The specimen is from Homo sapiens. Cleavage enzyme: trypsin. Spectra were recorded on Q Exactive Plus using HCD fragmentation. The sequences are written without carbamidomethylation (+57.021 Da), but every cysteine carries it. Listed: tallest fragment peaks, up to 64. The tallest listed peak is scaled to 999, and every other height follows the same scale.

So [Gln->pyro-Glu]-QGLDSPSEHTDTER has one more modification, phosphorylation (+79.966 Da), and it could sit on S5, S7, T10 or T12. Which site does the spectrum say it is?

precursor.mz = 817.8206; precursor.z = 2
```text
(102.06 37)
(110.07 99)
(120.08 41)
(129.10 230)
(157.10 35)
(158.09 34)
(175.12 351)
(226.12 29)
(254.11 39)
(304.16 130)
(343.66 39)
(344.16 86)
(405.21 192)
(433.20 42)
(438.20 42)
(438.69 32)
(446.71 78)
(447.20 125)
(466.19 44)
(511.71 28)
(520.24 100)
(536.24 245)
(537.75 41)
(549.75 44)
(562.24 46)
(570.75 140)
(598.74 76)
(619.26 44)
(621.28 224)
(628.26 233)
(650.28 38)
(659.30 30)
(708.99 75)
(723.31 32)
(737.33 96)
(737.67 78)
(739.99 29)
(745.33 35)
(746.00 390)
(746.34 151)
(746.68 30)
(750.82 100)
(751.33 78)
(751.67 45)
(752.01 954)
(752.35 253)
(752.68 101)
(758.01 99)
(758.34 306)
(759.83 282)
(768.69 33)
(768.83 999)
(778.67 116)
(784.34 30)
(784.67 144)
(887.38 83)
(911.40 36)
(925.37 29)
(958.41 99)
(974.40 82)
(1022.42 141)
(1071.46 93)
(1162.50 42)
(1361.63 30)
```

A fit to y9 2+ at 536.24, y8 at 974.40 and y9 at 1071.46 is obtained with S5 and not with S7. Putting the modification on S5 matches y9 2+ at 536.24, y5 at 621.28 and y6 at 758.34; putting it on T10 does not. S5, not T12, is consistent with y9 2+ at 536.24, y5 at 621.28 and y6 at 758.34. Site: S5. Peptide: [Gln->pyro-Glu]-QGLDS[Phospho]PSEHTDTER.

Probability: 0.99
Labelled peaks: immonium E 102.06; immonium H 110.07; y1-NH3 158.09; y1 175.12; y2 304.16; y3 405.21; b5-H3PO4 466.19; y4 520.24; y9 2+ 536.24; y10-H3PO4 2+ 570.75; y5 621.28; y11-H3PO4 2+ 628.26; b7-H3PO4 650.28; y6 758.34; precursor-H3PO4 2+ 768.83; y7 887.38; y8 974.40; y9 1071.46